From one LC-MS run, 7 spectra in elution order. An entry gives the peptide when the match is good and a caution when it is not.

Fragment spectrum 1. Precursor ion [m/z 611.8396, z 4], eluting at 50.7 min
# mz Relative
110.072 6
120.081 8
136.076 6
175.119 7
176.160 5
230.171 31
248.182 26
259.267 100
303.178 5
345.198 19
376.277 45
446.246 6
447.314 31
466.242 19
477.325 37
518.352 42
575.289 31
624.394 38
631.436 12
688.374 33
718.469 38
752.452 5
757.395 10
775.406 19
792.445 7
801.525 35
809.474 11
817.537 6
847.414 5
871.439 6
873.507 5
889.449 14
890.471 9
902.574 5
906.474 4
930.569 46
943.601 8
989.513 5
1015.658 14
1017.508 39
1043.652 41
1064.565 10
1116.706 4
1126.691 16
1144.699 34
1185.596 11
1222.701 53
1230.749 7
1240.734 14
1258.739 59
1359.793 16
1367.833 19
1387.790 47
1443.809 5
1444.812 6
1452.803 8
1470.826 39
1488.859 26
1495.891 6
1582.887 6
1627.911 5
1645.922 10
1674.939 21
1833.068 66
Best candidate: (+229.16)-K(+229.16)VDEITNETM(+15.99)GQFTK(+229.16)
Est. probability: 99%
Backbone bonds with an ion: 11 of 14; Protein: Nucleoid-associated protein YaaK (yaaK, P24281); Order not shown by the fragments: K1-D3, T9-M10
Marked peaks:
ion	m/z
F immonium	120.081
whole tag	230.171
y1	376.277
y2	477.325
y3	624.394
y4	752.452
y5-NH3	792.445
b3	801.525
y5	809.474
a4	902.574
b4	930.569
a5	1015.658
b5	1043.652
a6	1116.706
b6-H2O	1126.691
b6	1144.699
a7	1230.749
b7-H2O	1240.734
b7	1258.739
a8	1359.793
b8	1387.790
b9-H2O	1470.826

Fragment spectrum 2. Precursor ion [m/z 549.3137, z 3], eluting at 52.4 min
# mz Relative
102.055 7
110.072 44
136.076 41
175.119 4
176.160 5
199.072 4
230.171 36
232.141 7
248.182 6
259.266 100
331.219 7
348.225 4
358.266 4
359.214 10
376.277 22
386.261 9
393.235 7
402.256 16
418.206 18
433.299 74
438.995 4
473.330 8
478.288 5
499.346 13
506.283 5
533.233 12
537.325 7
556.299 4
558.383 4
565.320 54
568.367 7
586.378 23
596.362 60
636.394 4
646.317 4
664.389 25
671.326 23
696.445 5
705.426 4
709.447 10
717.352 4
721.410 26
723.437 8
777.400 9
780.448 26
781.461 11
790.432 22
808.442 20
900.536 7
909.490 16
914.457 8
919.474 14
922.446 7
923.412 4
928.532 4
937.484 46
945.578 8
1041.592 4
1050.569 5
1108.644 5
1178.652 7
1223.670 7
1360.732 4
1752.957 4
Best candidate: (+229.16)-TAYVGSELYGK(+229.16)
Est. probability: 99%
Backbone bonds with an ion: 10 of 10; Protein: D-3-phosphoglycerate dehydrogenase (serA, P35136); Order not shown by the fragments: none
Marked peaks:
ion	m/z
E immonium	102.055
Y immonium	136.076
whole tag	230.171
b1	331.219
y1-H2O	358.266
y1	376.277
b2	402.256
y2	433.299
a3	537.325
b3	565.320
y3	596.362
a4	636.394
b4	664.389
y4	709.447
b5	721.410
a6	780.448
b6-H2O	790.432
b6	808.442
a7	909.490
b7-H2O	919.474
b7	937.484
b8	1050.569
Further peaks fit a co-eluting peptide: (+229.16)-GVLSHGFALDGEGR, charge 3, m/z 548.63; its peaks: y1 175.119, y2 232.141, b2 386.261, y4 418.206, b3 499.346, y5 533.233, b4 586.378, y6 646.317, y7 717.352, b5 723.437

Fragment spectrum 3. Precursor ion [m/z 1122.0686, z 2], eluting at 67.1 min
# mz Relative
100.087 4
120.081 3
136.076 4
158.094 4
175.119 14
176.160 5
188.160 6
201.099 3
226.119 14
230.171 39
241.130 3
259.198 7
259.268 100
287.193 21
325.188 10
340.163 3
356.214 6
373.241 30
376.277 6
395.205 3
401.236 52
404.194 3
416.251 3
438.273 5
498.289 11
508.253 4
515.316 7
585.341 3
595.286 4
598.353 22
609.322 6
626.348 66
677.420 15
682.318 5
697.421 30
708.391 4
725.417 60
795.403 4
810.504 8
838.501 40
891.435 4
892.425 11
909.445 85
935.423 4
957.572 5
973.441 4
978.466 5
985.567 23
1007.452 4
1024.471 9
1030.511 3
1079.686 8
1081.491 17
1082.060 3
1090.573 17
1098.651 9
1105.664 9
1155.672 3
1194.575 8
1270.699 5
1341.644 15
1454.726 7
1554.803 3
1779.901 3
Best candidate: (+229.16)-WNTNAGDDYVSNGPFK(+229.16)
Est. probability: 60%
Marked peaks:
ion	m/z
F immonium	120.081
Y immonium	136.076
whole tag	230.171
y1	376.277
b1	416.251
y4	677.420

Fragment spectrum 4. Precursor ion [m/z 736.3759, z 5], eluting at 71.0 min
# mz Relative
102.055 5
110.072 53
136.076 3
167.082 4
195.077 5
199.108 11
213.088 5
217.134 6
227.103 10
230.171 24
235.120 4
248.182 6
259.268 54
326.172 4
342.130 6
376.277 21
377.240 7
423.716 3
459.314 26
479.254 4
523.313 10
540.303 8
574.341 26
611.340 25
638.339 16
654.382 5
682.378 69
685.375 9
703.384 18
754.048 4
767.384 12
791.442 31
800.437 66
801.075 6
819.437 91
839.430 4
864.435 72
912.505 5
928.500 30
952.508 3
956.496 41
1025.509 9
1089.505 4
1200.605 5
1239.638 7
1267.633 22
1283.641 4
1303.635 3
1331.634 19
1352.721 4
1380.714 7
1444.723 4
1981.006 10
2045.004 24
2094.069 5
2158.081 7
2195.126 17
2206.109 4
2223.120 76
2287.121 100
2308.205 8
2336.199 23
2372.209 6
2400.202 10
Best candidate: (+229.16)-FYAAHHPFTM(+15.99)PVREDLELIETAPEDM(+15.99)K(+229.16)
Est. probability: 99%
Backbone bonds with an ion: 15 of 26; Protein: Aspartate--tRNA(Asp/Asn) ligase (aspS, O32038); Order not shown by the fragments: P7-D15, I19-A22
Marked peaks:
ion	m/z
E immonium	102.055
H immonium	110.072
Y immonium	136.076
int. PE-CO	199.108
int. PE	227.103
whole tag	230.171
int. HP	235.120
int. PED	342.130
y1	376.277
b1	377.240
y5-H2O^2	423.716
y2-CH4SO	459.314
y2	523.313
b2	540.303
y3-CH4SO	574.341
b3	611.340
y3	638.339
a4	654.382
b4	682.378
y4-CH4SO	703.384
y4	767.384
a5	791.442
y5-CH4SO	800.437
b5	819.437
y5	864.435
a6	928.500
b6	956.496
b15-CH4SO	1981.006
b15	2045.004
b16-CH4SO	2094.069
b16	2158.081
b17-CH4SO	2223.120
b17	2287.121
b18-CH4SO	2336.199
a18	2372.209
b18	2400.202

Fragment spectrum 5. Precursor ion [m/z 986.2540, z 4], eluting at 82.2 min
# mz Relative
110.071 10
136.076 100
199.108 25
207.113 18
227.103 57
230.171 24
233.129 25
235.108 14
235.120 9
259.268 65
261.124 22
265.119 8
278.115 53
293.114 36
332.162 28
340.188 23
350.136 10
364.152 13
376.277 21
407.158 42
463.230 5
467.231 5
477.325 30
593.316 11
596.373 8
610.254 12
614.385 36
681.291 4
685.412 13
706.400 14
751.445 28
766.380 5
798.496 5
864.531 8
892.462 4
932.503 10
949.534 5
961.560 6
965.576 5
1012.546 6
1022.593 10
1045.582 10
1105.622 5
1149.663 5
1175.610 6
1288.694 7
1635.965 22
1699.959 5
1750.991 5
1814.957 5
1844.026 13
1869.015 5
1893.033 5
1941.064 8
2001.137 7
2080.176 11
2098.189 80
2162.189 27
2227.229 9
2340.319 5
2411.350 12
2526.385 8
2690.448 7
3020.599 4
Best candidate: (+42.01)-AYELPELPYAYDALEPHIDK(+229.16)ETM(+15.99)TIHHTK(+229.16)
Est. probability: 90%
Backbone bonds with an ion: 8 of 28; Protein: Superoxide dismutase [Mn] (sodA, P54375); Order not shown by the fragments: A1-E15, P16-D19, K20-M23
Marked peaks:
ion	m/z
H immonium	110.071
Y immonium	136.076
whole tag	230.171
int. PYA	332.162
int. ELP	340.188
int. AYD	350.136
y1	376.277
int. PHID	463.230
y2	477.325
y3-H2O	596.373
int. PYAYD	610.254
y3	614.385
int. PYAYDA	681.291
y4	751.445
y5	864.531
int. PHIDK(+229.16)E	949.534
y6	965.576
y8-CH4SO	1149.663
y10-CH4SO	1635.965
y10	1699.959
y11-CH4SO	1750.991
y13-CH4SO	2001.137
y14-CH4SO	2098.189
y14	2162.189
y15-CH4SO	2227.229
y16-CH4SO	2340.319
y17-CH4SO	2411.350
y18-CH4SO	2526.385
y22-CH4SO	3020.599
Further peaks fit a co-eluting peptide: (+229.16)-GGIIDIYPLTSENPVR, charge 2, m/z 987.05; its peaks: b5 685.412, b6 798.496, b7 961.560, y9 1012.546, y10 1175.610, y11 1288.694

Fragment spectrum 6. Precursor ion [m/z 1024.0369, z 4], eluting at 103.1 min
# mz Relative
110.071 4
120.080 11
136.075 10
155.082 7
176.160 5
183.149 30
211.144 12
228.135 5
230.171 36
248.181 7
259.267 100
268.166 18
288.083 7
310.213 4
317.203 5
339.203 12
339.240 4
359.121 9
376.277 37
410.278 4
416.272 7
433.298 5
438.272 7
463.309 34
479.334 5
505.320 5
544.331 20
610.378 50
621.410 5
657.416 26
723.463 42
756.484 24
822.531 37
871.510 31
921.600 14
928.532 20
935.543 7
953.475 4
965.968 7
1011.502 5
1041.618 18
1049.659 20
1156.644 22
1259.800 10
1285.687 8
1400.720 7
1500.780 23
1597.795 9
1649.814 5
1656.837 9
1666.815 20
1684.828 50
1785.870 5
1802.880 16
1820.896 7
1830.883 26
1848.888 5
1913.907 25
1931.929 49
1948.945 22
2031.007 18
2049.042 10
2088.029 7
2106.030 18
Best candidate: (+229.16)-SVQLVNGIDEDM(+15.99)NSYTVGPIVANGDPIGAVVIFSK(+229.16)
Est. probability: 90%
Backbone bonds with an ion: 14 of 34; Protein: Stage V sporulation protein T (spoVT, P37554); Order not shown by the fragments: N6-T16, V17-D25, P26-I27, G28-A29
Marked peaks:
ion	m/z
F immonium	120.080
Y immonium	136.075
int. GAV	228.135
whole tag	230.171
int. GPI	268.166
int. PIV	310.213
b1	317.203
int. PIGA	339.203
y1	376.277
b2	416.272
int. PIGAV	438.272
y2	463.309
b3	544.331
y3	610.378
b4	657.416
y4	723.463
b5	756.484
y5	822.531
y6	921.600
y19^2	1041.618
y8	1049.659
y10	1259.800

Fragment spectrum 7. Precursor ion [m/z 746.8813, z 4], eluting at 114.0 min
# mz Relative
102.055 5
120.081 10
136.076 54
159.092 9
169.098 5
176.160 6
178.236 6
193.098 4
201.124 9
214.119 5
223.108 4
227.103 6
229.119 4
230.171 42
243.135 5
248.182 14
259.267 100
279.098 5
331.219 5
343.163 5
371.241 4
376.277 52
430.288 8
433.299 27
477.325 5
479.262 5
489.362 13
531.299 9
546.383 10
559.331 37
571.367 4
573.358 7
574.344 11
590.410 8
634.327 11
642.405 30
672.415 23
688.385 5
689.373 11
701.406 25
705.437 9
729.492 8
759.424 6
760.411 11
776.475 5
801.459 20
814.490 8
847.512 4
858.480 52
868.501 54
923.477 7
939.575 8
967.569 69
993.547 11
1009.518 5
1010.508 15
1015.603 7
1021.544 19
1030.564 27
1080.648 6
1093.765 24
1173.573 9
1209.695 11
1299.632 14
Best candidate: (+229.16)-VSDLGITDPFDM(+15.99)GSAM(+15.99)APAAADTIK(+229.16)
Est. probability: 90%
Backbone bonds with an ion: 11 of 24; Protein: Stage V sporulation protein AD (spoVAD, P40869); Order not shown by the fragments: V1-D3, L4-G5, T7-D8, P9-A17, P18-A19
Marked peaks:
ion	m/z
F immonium	120.081
whole tag	230.171
y1	376.277
y2	489.362
b3	531.299
y3	590.410
b5	701.406
y4	705.437
y5	776.475
b6	814.490
y6	847.512
y8	1015.603
b8	1030.564

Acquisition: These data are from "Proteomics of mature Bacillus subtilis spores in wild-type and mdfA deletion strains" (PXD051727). The sample under study is from Bacillus subtilis PY79. The digestion used trypsin. Mass spectrometer: Orbitrap Fusion.